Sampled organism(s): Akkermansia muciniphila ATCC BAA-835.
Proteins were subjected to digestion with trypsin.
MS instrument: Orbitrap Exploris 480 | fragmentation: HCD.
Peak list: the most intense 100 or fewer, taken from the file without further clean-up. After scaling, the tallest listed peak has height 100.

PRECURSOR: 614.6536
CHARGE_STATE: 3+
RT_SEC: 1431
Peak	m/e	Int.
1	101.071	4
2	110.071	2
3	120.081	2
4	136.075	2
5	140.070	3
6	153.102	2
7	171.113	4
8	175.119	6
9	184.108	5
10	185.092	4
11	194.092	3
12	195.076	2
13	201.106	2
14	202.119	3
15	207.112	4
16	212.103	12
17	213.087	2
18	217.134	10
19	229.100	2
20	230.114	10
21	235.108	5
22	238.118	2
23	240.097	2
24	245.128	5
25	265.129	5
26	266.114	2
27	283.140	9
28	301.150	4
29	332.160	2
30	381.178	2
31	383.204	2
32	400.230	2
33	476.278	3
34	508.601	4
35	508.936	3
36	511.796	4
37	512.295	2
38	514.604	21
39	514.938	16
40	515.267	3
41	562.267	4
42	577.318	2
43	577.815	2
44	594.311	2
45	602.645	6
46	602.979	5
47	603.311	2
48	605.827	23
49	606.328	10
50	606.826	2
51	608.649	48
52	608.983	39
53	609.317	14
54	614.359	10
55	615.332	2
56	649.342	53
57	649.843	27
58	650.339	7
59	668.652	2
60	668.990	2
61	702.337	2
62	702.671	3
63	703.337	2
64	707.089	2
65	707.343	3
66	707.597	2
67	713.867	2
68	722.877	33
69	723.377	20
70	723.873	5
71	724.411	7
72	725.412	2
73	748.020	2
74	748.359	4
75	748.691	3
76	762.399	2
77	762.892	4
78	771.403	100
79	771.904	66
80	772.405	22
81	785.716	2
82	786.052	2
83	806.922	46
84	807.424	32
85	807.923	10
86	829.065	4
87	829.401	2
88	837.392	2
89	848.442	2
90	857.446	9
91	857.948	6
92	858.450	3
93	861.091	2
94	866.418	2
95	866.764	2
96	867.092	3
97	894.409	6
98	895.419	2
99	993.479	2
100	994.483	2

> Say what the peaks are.
m/z 101.071: a1
m/z 120.081: F immonium
m/z 175.119: y1
m/z 202.119: a2
m/z 212.103: b2-H2O
m/z 213.087: b2-NH3
m/z 217.134: int PF-CO
m/z 230.114: b2
m/z 245.128: int PF
m/z 283.140: b3-H2O
m/z 301.150: b3
m/z 332.160: int PFS
m/z 381.178: b4-NH3
m/z 383.204: y3-NH3
m/z 400.230: y3
m/z 476.278: y8^2
m/z 511.796: y9^2
m/z 512.295: y9^2 M+1
m/z 514.604: y14^3
m/z 514.938: y14^3 M+1
m/z 577.318: y10^2
m/z 577.815: y10^2 M+1
m/z 605.827: y11^2
m/z 606.328: y11^2 M+1
m/z 606.826: y11^2 M+2
m/z 608.649: prec-H2O^3
m/z 608.983: prec-H2O^3 M+1
m/z 609.317: prec-H2O^3 M+2
m/z 649.342: y12^2
m/z 649.843: y12^2 M+1
m/z 650.339: y12^2 M+2
m/z 713.867: y13-H2O^2
m/z 722.877: y13^2
m/z 723.377: y13^2 M+1
m/z 723.873: y13^2 M+2
m/z 724.411: y6
m/z 725.412: y6 M+1
m/z 762.399: y14-H2O^2
m/z 762.892: y14-NH3^2
m/z 771.403: y14^2
m/z 771.904: y14^2 M+1
m/z 772.405: y14^2 M+2
m/z 806.922: y15^2
m/z 807.424: y15^2 M+1
m/z 807.923: y15^2 M+2
m/z 848.442: y16-H2O^2
m/z 857.446: y16^2
m/z 857.948: y16^2 M+1
m/z 858.450: y16^2 M+2

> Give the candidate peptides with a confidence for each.
QTAPFSGMAARPNLPQR (99%)
Looks chimeric with: AYVGGAFPSACGK/2 at m/z 614.30, with b2 235.108, y6 562.267, y9 837.392, y10 894.409, y11 993.479